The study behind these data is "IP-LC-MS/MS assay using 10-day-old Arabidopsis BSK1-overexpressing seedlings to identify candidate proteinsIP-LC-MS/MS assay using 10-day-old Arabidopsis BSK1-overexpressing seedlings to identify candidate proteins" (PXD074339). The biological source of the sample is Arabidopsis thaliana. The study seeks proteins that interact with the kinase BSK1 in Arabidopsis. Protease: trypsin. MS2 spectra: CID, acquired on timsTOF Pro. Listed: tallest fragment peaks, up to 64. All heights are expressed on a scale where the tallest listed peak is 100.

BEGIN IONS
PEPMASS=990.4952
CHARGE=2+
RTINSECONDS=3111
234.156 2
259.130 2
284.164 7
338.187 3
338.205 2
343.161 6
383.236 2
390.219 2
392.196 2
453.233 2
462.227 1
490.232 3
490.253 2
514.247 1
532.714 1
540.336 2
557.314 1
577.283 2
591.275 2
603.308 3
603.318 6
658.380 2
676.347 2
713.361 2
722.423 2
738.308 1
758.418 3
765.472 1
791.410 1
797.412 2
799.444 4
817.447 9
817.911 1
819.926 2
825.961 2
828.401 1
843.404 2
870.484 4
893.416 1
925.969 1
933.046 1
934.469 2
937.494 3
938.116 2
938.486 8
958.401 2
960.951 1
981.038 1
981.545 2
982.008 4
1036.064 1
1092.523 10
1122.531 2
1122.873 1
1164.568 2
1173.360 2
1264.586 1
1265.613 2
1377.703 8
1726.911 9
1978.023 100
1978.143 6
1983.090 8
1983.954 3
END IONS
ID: DVQFLLTAPEIYHDYR [0.90]
Modifications: none | Mass error: -1.5 ppm | Share of listed intensity explained: 21% | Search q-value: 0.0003 | Neutral mass: 1978.976 Da | Order not fixed by the main ion series: D1-Q3, P9-D14, Y15-R16
Labelled peaks:
| m/z | ion |
|---|---|
| 338.187 | y2+ |
| 1092.523 | y8+ |
| 1264.586 | y10+ |
| 1377.703 | y11+ |
| 343.161 | b3+ |
| 490.232 | b4+ |
| 603.318 | b5+ |
| 817.447 | b7+ |
| 799.444 | b7-H2O+ |
| 870.484 | b8-H2O+ |
| 982.008 | parent-NH3++ |